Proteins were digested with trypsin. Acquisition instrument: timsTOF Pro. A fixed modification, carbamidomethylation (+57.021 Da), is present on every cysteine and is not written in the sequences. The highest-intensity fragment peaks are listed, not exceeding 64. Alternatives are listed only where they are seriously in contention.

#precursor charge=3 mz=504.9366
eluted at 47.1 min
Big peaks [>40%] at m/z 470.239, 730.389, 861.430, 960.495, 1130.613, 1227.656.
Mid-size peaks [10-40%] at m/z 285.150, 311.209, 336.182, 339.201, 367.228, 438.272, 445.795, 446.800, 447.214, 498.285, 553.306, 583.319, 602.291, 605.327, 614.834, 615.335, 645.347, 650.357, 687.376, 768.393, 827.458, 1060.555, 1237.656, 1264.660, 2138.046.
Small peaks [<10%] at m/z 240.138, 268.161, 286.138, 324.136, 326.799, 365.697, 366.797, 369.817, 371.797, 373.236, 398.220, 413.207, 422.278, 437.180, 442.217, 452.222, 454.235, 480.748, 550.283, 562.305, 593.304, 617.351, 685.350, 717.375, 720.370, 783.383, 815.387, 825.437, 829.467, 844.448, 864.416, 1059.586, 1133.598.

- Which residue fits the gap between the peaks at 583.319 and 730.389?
  The step is 147.070; phenylalanine (F) has residue mass 147.068 and matches it.

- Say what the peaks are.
  286.138,b3
339.201,VAPA internal
365.697,y6++
413.207,y3
452.222,y4-H2O
454.235,b5
470.239,y4
480.748,y8++
553.306,b6
583.319,y5
605.327,y11-H2O++
645.347,PAVVMF internal
730.389,y6
861.430,y7
960.495,y8
1059.586,y9
1130.613,y10
1227.656,y11

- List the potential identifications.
  DVAPAVVMFLGEHK
Confidence: high
Other possibilities: none